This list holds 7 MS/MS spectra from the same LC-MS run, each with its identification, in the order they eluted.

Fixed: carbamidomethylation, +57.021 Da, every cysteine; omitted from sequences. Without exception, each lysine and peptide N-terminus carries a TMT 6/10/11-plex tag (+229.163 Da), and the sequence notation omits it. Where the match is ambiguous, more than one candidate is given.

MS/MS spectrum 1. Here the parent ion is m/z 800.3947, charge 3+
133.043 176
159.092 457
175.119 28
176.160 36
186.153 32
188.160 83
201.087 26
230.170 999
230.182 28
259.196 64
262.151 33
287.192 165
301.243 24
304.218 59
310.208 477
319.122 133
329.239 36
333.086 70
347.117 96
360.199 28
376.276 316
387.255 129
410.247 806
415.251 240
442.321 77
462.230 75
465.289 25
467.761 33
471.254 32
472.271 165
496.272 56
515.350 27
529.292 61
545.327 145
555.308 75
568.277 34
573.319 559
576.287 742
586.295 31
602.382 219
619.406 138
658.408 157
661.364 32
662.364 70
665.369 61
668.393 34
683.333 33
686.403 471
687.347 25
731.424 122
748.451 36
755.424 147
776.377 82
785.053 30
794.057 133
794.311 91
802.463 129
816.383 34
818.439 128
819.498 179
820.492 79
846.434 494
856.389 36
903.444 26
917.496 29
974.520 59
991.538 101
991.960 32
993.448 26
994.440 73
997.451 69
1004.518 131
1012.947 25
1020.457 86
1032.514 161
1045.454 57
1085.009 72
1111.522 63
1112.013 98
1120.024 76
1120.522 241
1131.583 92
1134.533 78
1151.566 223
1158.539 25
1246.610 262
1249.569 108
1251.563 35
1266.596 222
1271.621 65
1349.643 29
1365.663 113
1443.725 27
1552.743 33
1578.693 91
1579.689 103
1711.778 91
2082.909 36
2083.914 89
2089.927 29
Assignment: GQGTICWVDCGDAESRK picked at isotope +2 (prob. 0.99)
Modifications: only the fixed ones
Bond coverage: 15 of 16
Species: Homo sapiens
Peak identities:
* 133.04 = imm C(cam)
* 159.09 = imm W
* 201.09 = int(AE)
* 230.17 = tag ion
* 259.20 = a1
* 287.19 = b1
* 310.21 = y3^2
* 319.12 = int(CW-CO)
* 333.09 = int(DCG)
* 347.12 = int(CW)
* 376.28 = y1
* 387.26 = a2
* 410.25 = y5^2
* 415.25 = b2
* 467.76 = y6^2
* 472.27 = b3
* 496.27 = y7^2
* 515.35 = y2-NH3
* 545.33 = a4
* 555.31 = b4-H2O
* 573.32 = b4
* 576.29 = y8^2
* 602.38 = y3-NH3
* 619.41 = y3
* 658.41 = a5
* 668.39 = b5-H2O
* 683.33 = y10^2
* 686.40 = b5
* 731.42 = y4-NH3
* 748.45 = y4
* 776.38 = y11^2
* 794.06 = prec-NH3^3
* 802.46 = y5-NH3
* 818.44 = a6
* 846.43 = b6
* 856.39 = y12^2
* 917.50 = y6-NH3
* 991.54 = y7
* 991.96 = y15^2
* 1004.52 = a7
* 1032.51 = b7
* 1131.58 = b8
* 1134.53 = y8-NH3
* 1151.57 = y8
* 1246.61 = b9
* 1249.57 = y9-NH3
* 1266.60 = y9
* 1365.66 = y10
* 1578.69 = b12
* 1579.69 = b12 13C
* 1711.78 = y12

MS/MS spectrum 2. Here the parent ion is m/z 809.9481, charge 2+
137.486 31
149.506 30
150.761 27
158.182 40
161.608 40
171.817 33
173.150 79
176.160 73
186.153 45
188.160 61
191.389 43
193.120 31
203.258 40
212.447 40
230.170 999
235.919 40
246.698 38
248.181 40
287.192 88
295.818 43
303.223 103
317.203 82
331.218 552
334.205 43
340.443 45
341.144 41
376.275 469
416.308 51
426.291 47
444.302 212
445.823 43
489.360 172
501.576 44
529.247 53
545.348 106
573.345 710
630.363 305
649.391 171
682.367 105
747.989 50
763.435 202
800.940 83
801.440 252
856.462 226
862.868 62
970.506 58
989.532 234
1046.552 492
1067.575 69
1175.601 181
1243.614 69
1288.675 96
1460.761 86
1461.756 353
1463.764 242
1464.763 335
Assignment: TLEGPENCLK (prob. 0.99)
Modifications: only the fixed ones
Bond coverage: 8 of 9
Species: Homo sapiens
Peak identities:
* 230.17 = tag ion
* 303.22 = a1
* 331.22 = b1
* 341.14 = int(PEN)
* 376.28 = y1
* 416.31 = a2
* 426.29 = b2-H2O
* 444.30 = b2
* 489.36 = y2
* 545.35 = a3
* 573.35 = b3
* 630.36 = b4
* 649.39 = y3
* 763.44 = y4
* 800.94 = prec-H2O^2
* 801.44 = prec-NH3^2
* 856.46 = b6
* 970.51 = b7
* 989.53 = y6
* 1046.55 = y7
* 1175.60 = y8
* 1243.61 = b9
* 1288.68 = y9

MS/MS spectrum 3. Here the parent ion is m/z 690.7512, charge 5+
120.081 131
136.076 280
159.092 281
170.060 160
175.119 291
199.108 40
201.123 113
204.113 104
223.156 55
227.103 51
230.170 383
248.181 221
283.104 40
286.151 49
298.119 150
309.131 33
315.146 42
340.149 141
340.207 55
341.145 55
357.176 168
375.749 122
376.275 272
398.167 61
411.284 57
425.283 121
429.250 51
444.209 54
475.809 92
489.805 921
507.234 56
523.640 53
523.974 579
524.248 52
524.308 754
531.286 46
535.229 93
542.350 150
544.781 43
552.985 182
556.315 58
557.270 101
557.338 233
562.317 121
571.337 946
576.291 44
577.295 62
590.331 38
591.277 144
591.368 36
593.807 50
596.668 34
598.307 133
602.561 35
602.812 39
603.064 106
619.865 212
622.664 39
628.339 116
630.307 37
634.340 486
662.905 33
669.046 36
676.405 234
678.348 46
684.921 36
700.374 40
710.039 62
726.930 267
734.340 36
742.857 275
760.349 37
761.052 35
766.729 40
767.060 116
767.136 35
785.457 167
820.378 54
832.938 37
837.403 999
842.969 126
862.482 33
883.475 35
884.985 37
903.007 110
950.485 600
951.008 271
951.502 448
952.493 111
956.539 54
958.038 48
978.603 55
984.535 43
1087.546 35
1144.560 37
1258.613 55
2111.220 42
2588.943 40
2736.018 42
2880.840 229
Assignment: YKVEYPIM(+15.99)YSTDPENGHIFNCIQR picked at isotope +1 (prob. 0.90)
Modifications: oxidation on M8
Bond coverage: 14 of 23
Species: Homo sapiens
Peak identities:
* 120.08 = imm F
* 136.08 = imm Y
* 175.12 = y1
* 230.17 = tag ion
* 286.15 = y2-NH3
* 309.13 = int(NGH)
* 341.15 = int(PEN)
* 375.75 = b2^2
* 398.17 = int(PENG)
* 425.28 = b3^2
* 489.81 = b4^2
* 535.23 = int(PENGH)
* 571.34 = b5^2
* 576.29 = y4
* 577.30 = y4 13C
* 619.87 = b6^2
* 676.41 = b7^2
* 734.34 = y12-NH3^2
* 742.86 = y12^2
* 820.38 = y6-NH3
* 837.40 = y6
* 950.49 = y7
* 978.60 = b4
* 1087.55 = y8
* 1144.56 = y9
* 1258.61 = y10

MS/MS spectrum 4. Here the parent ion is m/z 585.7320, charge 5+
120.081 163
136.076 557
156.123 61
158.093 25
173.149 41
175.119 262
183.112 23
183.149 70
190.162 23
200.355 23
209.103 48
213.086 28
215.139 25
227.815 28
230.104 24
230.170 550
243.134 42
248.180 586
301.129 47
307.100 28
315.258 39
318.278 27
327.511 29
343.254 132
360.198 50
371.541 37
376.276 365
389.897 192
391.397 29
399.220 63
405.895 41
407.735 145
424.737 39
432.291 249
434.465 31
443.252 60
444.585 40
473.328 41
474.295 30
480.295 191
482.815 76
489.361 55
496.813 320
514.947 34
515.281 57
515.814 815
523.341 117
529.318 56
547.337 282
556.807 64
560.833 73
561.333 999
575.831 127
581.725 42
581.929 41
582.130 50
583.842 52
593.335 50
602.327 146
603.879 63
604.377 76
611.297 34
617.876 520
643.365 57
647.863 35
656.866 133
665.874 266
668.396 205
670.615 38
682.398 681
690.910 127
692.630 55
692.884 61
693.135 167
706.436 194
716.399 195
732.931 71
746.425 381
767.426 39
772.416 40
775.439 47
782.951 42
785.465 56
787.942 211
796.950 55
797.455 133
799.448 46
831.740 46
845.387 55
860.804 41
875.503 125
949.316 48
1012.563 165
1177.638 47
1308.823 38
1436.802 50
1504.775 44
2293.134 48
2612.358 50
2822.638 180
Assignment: LYKEELEQTYHAKLENAR picked at isotope +2 (prob. 0.99)
Modifications: only the fixed ones
Bond coverage: 14 of 17
Species: Homo sapiens
Peak identities:
* 136.08 = imm Y
* 158.09 = y1-NH3
* 175.12 = y1
* 209.10 = int(HA)
* 215.14 = int(EL-CO)
* 230.17 = tag ion
* 243.13 = int(EL)
* 301.13 = int(YH)
* 315.26 = a1
* 343.25 = b1
* 360.20 = y3
* 389.90 = y8^3
* 432.29 = b3^2
* 480.30 = y6^2
* 496.81 = b4^2
* 515.81 = y7^2
* 561.33 = b5^2
* 575.83 = y8-NH3^2
* 581.73 = prec-H2O^5
* 581.93 = prec-NH3^5
* 582.13 = prec-NH3^5 13C
* 602.33 = y5
* 617.88 = b6^2
* 656.87 = y9-H2O^2
* 665.87 = y9^2
* 682.40 = b7^2
* 716.40 = y10^2
* 746.43 = b8^2
* 787.94 = b9-H2O^2
* 796.95 = b9^2
* 797.46 = b9^2 13C
* 860.80 = y17^3

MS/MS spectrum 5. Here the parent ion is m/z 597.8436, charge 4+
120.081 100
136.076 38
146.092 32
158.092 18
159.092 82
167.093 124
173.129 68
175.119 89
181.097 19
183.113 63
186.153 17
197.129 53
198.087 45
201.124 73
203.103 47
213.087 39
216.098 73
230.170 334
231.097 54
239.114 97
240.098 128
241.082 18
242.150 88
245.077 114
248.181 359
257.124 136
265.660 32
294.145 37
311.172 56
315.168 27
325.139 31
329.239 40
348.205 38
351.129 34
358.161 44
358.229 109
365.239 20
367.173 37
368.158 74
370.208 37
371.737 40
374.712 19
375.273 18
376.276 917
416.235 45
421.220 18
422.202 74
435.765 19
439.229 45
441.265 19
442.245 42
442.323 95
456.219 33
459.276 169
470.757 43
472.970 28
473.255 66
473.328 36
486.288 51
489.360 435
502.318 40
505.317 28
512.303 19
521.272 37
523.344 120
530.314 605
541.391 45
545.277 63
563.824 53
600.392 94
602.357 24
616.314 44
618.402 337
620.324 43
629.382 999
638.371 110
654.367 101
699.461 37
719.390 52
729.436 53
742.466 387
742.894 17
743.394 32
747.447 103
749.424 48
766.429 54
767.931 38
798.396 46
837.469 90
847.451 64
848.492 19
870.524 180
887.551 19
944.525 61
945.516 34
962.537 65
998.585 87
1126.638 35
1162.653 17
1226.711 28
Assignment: QTAVLQQQVTVNTEELK picked at isotope +1 (prob. 0.99)
Modifications: only the fixed ones
Bond coverage: 15 of 16
Species: Homo sapiens
Peak identities:
* 173.13 = int(VT-CO)
* 183.11 = int(VT-H2O)
* 198.09 = int(NT-H2O)
* 201.12 = int(VT)
* 203.10 = int(TE-CO)
* 213.09 = int(TE-H2O)
* 216.10 = int(NT)
* 230.17 = tag ion
* 231.10 = int(TE)
* 242.15 = int(LQ)
* 257.12 = int(QQ)
* 315.17 = int(TVN)
* 358.23 = b1
* 370.21 = int(LQQ)
* 376.28 = y1
* 416.24 = y5-NH3^2
* 441.27 = b2-H2O
* 442.25 = b2-NH3
* 459.28 = b2
* 473.26 = y6-NH3^2
* 489.36 = y2
* 502.32 = a3
* 512.30 = b3-H2O
* 530.31 = b3
* 600.39 = y3-H2O
* 618.40 = y3
* 629.38 = b4
* 729.44 = y4-H2O
* 742.47 = b5
* 747.45 = y4
* 848.49 = y5
* 870.52 = b6
* 944.53 = y6-H2O
* 945.52 = y6-NH3
* 962.54 = y6
* 998.59 = b7
* 1126.64 = b8
* 1162.65 = y8

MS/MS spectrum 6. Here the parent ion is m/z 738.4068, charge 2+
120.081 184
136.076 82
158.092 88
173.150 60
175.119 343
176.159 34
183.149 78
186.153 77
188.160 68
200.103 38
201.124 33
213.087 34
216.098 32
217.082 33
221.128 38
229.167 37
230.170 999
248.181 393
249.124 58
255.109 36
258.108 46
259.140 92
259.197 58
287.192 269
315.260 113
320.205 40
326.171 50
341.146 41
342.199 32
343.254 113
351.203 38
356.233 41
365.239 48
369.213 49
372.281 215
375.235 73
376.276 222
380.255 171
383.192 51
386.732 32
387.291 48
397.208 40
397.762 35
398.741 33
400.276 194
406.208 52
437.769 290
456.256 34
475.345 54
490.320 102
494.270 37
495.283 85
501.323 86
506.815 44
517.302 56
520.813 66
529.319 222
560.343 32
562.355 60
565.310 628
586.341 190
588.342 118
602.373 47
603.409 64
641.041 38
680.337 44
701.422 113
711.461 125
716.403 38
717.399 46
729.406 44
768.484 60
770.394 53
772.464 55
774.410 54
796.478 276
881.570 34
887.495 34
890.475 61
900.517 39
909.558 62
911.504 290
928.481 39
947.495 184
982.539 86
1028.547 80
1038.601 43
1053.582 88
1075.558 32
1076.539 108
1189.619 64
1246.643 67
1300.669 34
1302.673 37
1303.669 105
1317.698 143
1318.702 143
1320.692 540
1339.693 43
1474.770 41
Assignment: GIEGPIDAAFTR (prob. 0.99)
Modifications: only the fixed ones
Bond coverage: 9 of 11
Species: Homo sapiens
Peak identities:
* 120.08 = imm F
* 158.09 = y1-NH3
* 175.12 = y1
* 230.17 = tag ion
* 258.11 = int(DAA)
* 259.14 = y2-NH3
* 259.20 = a1
* 287.19 = b1
* 326.17 = int(PID)
* 372.28 = a2
* 383.19 = int(GPID)
* 397.21 = int(IEGP)
* 400.28 = b2
* 406.21 = y3-NH3
* 494.27 = y4
* 501.32 = a3
* 529.32 = b3
* 565.31 = y5
* 586.34 = b4
* 680.34 = y6
* 729.41 = prec-H2O^2
* 768.48 = a6
* 796.48 = b6
* 890.48 = y8
* 911.50 = b7
* 947.50 = y9
* 982.54 = b8
* 1053.58 = b9
* 1076.54 = y10
* 1189.62 = y11

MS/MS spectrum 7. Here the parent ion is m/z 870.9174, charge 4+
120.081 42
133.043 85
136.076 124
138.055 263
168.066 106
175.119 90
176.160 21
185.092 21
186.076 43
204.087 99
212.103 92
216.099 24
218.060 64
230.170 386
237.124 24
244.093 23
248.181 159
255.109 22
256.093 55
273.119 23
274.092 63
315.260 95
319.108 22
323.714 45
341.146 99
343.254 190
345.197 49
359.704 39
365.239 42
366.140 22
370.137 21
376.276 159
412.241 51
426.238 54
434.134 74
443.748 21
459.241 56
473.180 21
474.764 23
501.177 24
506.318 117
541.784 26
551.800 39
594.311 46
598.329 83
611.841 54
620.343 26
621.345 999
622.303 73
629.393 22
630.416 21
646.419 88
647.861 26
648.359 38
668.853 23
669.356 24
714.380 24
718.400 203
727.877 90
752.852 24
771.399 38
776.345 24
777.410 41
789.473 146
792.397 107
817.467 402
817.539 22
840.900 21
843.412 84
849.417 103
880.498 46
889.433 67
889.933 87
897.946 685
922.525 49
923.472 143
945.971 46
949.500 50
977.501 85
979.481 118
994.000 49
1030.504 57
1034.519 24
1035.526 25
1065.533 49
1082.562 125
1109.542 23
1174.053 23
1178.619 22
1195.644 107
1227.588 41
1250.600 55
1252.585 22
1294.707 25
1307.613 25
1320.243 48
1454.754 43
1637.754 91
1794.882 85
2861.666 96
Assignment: IYDPVCGTDGNTYPNECVLCFENRK picked at isotope +1 (prob. 0.98)
Modifications: only the fixed ones
Bond coverage: 20 of 24
Species: Homo sapiens
Peak identities:
* 120.08 = imm F
* 133.04 = imm C(cam)
* 136.08 = imm Y
* 212.10 = int(PN)
* 216.10 = int(NT)
* 218.06 = int(CG)
* 230.17 = tag ion
* 244.09 = int(NE)
* 255.11 = int(GNT-H2O)
* 273.12 = int(GNT)
* 315.26 = a1
* 319.11 = int(CGT)
* 323.71 = y3^2
* 341.15 = int(PNE)
* 343.25 = b1
* 376.28 = y1
* 434.13 = int(CGTD)
* 501.18 = int(PNEC)
* 506.32 = b2
* 541.78 = y6^2
* 598.33 = y7^2
* 621.35 = b3
* 629.39 = y3-NH3
* 646.42 = y3
* 647.86 = y8^2
* 648.36 = y8^2 13C
* 718.40 = b4
* 727.88 = y9^2
* 789.47 = a5
* 792.40 = y10^2
* 817.47 = b5
* 840.90 = y11-NH3^2
* 849.42 = y11^2
* 889.43 = y12-NH3^2
* 889.93 = y12-NH3^2 13C
* 897.95 = y12^2
* 922.53 = y5
* 949.50 = a6
* 977.50 = b6
* 979.48 = y13^2
* 1034.52 = b7
* 1035.53 = b7 13C
* 1065.53 = y6-NH3
* 1082.56 = y6
* 1178.62 = y7-NH3
* 1195.64 = y7
* 1250.60 = b9
* 1294.71 = y8
* 1307.61 = b10
* 1454.75 = y9
* 1794.88 = y12

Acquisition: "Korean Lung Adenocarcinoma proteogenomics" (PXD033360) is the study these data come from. The sample was taken from Homo sapiens. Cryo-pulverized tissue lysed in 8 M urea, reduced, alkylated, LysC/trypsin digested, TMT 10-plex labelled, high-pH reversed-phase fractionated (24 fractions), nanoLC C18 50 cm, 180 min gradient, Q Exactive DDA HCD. Sample details: material: lung tissue; clinical group: never-smoker lung adenocarcinoma without EGFR or ALK alteration; extract: tryptic peptides, high-pH reversed-phase fraction, global proteome; fraction: 11. Proteolytic enzyme: trypsin. The instrument in this experiment was Q Exactive; ions were fragmented by HCD.